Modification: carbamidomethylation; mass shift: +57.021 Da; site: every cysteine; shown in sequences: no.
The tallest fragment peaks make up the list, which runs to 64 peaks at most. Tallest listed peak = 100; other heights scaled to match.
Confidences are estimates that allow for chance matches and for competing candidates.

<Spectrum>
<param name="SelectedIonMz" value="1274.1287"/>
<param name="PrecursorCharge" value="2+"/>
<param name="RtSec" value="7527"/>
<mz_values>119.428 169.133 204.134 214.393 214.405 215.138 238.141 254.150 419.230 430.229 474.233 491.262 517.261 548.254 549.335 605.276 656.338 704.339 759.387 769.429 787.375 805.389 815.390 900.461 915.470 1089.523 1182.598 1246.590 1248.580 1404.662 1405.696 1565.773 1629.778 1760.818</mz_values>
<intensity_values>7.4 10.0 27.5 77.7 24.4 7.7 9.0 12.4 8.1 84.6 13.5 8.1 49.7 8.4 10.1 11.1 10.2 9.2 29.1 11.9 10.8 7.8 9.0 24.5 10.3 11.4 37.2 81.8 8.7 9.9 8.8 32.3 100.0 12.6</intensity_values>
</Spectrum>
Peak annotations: y2 +GK at 204.134, y4 +PE at 430.229, y5 +S at 517.261, y7 +EL at 759.387, y9 +GV at 915.470, y12 +PSM[Oxidation] at 1246.590, y14 +SA at 1404.662, y16 +PQ at 1629.778, y16++ at 815.390, y17 +M at 1760.818, b2 +IT at 215.138, y12-CH4SO at 1182.598, y16-CH4SO at 1565.773, b6-H2O at 549.335, b8-H2O at 769.429, b9-H2O at 900.461, internal VGP at 254.150, internal PVGYM at 548.254
Top hit: ITVGPVGYMPQSAPSM[Oxidation]GVELSPEGK (fairly high, 90%)
PTMs: oxidation on M16
Chemical formula: C111H179N27O37S2
Theoretical neutral mass: 2546.2397 Da
Precursor error: +1.2 ppm
Backbone bonds with an ion: 10 of 24
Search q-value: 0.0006
Order taken from the database: I1-T2, V3-Y8, P10-Q11, S12-A13, P14-M16, G17-V18, E19-L20, P22-E23, G24-K25

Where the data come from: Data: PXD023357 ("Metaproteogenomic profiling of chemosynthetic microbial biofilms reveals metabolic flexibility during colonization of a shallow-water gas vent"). Sample details: organism: microbial mat metagenome (Epsilon- and Gammaproteobacteria); material: filamentous microbial biofilm; setting: shallow-water marine gas vent, about 3 m depth; extract: total protein, Laemmli buffer and urea, in-gel trypsin digest; method: label-free nanoLC-MS/MS, C18, Q Exactive HF, data-dependent acquisition. The protease used was trypsin.